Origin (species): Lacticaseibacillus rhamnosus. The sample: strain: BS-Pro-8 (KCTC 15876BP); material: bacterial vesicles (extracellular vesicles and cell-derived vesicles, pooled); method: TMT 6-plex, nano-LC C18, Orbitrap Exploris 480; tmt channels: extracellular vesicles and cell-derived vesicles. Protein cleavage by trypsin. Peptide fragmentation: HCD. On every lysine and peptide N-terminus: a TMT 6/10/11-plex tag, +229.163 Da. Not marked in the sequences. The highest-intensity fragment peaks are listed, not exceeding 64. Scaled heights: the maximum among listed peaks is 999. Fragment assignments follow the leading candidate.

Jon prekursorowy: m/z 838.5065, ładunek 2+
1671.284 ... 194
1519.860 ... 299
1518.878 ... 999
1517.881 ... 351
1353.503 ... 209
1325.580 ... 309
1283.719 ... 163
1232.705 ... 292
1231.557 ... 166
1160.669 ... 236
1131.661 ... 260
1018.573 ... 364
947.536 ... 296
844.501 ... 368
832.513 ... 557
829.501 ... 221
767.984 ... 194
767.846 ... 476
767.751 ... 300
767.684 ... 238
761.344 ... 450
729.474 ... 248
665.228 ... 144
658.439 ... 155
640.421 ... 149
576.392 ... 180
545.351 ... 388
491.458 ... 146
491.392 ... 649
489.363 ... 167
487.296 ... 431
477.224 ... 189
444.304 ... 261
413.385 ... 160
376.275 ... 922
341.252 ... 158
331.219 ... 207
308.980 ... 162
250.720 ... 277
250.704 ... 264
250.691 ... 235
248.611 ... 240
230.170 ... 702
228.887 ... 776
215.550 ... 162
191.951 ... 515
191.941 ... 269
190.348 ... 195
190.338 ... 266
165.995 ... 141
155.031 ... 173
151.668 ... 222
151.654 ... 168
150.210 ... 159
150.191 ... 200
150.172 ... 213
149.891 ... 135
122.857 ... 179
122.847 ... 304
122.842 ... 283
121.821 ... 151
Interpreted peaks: 230.170 (cleaved tag); 331.219 (b1); 376.275 (y1); 444.304 (b2); 489.363 (y2); 545.351 (b3); 576.392 (y3); 640.421 (b4-H2O); 658.439 (b4); 729.474 (b5); 829.501 (parent-H2O 2+); 832.513 (y6); 844.501 (b6); 947.536 (y7); 1018.573 (y8); 1131.661 (y9); 1232.705 (y10); 1283.719 (b11-NH3)
Candidates:
1) TITLAN[+0.9840]AGQSIK, almost certain
Molecular formula: C68[13C]8H132N16[15N]2O23; Theoretical neutral mass: 1674.9922 Da; Precursor mass error: +3.7 ppm; Intensity explained: 33%; Backbone bonds with an ion: 9 of 11; Residues whose order the peaks leave open: A7-Q9